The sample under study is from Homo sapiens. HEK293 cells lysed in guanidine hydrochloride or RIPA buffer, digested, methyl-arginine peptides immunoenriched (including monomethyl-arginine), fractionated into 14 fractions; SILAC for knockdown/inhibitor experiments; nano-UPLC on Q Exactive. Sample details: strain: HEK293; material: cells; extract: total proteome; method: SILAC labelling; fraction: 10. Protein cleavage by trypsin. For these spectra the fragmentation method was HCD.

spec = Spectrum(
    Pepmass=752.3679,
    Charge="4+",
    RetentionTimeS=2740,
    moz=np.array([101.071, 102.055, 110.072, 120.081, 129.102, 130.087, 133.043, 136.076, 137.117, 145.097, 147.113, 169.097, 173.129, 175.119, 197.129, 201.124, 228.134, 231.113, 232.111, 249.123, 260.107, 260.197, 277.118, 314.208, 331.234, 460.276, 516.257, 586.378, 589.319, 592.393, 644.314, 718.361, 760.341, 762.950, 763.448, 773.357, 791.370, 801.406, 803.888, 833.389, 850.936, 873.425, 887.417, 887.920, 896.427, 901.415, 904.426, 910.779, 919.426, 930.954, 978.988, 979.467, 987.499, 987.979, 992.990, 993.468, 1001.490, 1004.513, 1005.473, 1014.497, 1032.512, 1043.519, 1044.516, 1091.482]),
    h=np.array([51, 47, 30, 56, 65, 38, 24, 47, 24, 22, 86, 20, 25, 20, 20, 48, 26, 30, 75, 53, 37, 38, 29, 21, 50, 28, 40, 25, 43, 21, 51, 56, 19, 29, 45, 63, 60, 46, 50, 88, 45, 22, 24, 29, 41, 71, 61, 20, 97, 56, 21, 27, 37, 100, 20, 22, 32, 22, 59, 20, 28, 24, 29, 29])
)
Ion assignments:
* 147.113 = y1
* 260.197 = y2
* 331.234 = y3
* 460.276 = y4
* 589.319 = y5
* 718.361 = y6
* 833.389 = y7
* 904.426 = y8
* 1005.473 = y9
* 801.406 = y14(2+)
* 850.936 = y15(2+)
* 930.954 = y16(2+)
* 987.979 = y17(2+)
* 1044.516 = y18(2+)
* 910.779 = y23(3+)
* 277.118 = b2
* 791.370 = b6
* 919.426 = b7
* 1032.512 = b8
* 896.427 = b14(2+)
* 1001.490 = b16(2+)
* 129.102 = y1-18
* 130.087 = y1-17
* 314.208 = y3-17
* 979.467 = y17-17(2+)
* 516.257 = b4-18
* 644.314 = b5-18
* 773.357 = b6-18
* 901.415 = b7-18
* 1014.497 = b8-18
* 887.920 = b14-17(2+)
* 102.055 = a1
* 249.123 = a2
* 1004.513 = a8
* 173.129 = int VT-28
* 201.124 = int VT
* 228.134 = int IN
* 232.111 = int C(+57.02)V-28
* 260.107 = int C(+57.02)V
* 101.071 = Q immonium
* 120.081 = F immonium
* 133.043 = C(cam) immonium
Peptide: EFTRQEQINC(+57.02)VTREPLTADEEEALK
How sure: very strong
Molecular formula: C126H204N36O47S
Calculated mass: 3005.4400 Da
Share of listed intensity explained: 77%
Cleavages seen: 17 of 24
Protein: Bromodomain adjacent to zinc finger domain protein 1A (BAZ1A, Q9NRL2)
Protein positions: 755-779
Taxon: Homo sapiens
Precursor neutral mass: 3005.442 Da